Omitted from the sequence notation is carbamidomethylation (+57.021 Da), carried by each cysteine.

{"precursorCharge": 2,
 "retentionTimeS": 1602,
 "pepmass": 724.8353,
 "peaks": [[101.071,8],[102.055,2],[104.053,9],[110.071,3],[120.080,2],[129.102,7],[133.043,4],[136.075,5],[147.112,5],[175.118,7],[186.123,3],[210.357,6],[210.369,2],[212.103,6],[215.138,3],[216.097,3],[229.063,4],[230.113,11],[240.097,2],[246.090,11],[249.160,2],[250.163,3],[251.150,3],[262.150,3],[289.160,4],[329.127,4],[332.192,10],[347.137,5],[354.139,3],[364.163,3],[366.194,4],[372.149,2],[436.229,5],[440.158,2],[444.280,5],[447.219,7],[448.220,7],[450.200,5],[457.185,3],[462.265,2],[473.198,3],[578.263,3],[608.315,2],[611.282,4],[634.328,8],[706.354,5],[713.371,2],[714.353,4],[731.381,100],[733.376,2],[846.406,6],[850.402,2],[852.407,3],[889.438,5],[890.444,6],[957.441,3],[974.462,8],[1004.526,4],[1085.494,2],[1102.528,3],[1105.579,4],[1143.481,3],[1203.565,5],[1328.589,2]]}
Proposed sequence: MNTQQDPPTFNR 0.99
Calculated mass: 1447.6514 Da | Mass error: +3.2 ppm | Explained intensity: 62% | Backbone bonds with an ion: 9 of 11 | Protein match: V-type proton ATPase subunit a (LOC116308517, A0A6P8JEJ3) | Location: 363-374 | Neutral mass: 1447.656 Da
Assigned peaks: 101.071 imm. Q; 104.053 imm. M; 120.080 imm. F; 175.118 y1; 212.103 internal-TQ-H2O; 216.097 internal-NT; 229.063 b2-NH3; 230.113 internal-TQ; 246.090 b2; 289.160 y2; 329.127 b3-H2O; 347.137 b3; 366.194 y6++; 372.149 internal-QQD; 436.229 y3; 457.185 b4-H2O; 473.198 internal-TQQD; 634.328 y5; 713.371 y6-H2O; 714.353 y6-NH3; 731.381 y6; 846.406 y7; 957.441 y8-NH3; 974.462 y8; 1085.494 y9-NH3; 1102.528 y9; 1143.481 b10-NH3; 1203.565 y10

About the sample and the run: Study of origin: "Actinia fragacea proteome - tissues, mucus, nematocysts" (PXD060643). The specimen is from Actinia fragacea. Conditions of this sample: material: nematocysts; extract: SDT buffer protein extract, trypsin digest. The enzyme used for digestion was trypsin. MS instrument: Q Exactive HF.